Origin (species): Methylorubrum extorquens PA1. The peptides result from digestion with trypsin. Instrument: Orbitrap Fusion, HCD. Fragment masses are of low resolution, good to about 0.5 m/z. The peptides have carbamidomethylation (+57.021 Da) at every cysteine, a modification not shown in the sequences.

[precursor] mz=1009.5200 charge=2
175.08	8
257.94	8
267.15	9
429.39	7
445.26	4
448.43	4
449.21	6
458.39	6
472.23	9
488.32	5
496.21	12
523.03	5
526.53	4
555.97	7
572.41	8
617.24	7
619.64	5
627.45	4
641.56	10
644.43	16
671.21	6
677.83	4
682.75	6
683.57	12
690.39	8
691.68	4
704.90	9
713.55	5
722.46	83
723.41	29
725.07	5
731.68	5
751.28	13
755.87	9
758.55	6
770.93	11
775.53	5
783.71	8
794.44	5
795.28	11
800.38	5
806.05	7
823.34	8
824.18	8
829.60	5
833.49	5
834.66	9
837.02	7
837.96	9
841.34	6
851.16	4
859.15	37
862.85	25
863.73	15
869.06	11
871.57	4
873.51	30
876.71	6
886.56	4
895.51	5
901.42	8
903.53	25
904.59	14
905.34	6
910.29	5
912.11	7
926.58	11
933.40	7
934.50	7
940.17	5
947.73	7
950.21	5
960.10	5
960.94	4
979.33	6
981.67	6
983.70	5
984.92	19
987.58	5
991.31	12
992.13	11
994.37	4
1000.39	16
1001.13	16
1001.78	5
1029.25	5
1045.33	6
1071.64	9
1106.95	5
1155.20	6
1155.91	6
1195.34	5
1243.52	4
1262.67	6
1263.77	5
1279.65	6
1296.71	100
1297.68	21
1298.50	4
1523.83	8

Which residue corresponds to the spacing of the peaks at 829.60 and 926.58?
Gap of 96.98 observed, consistent with residue mass 97.05 for proline (P).

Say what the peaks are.
- 1296.71: b12
- 722.46: y6
- 859.15: y15++
- 723.41: y6 13C
- 1297.68: b12 13C
- 644.43: b6
- 1000.39: prec-H2O++
- 496.21: y4
- 683.57: b7-H2O
- 926.58: b9
- 175.08: y1
- 1279.65: b12-NH3
- 829.60: b8
- 627.45: b6-NH3

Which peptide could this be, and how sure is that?
SVDLKTGQPVRDPEYGTR, probability 0.99

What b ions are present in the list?
b6, b8, b9 and b12.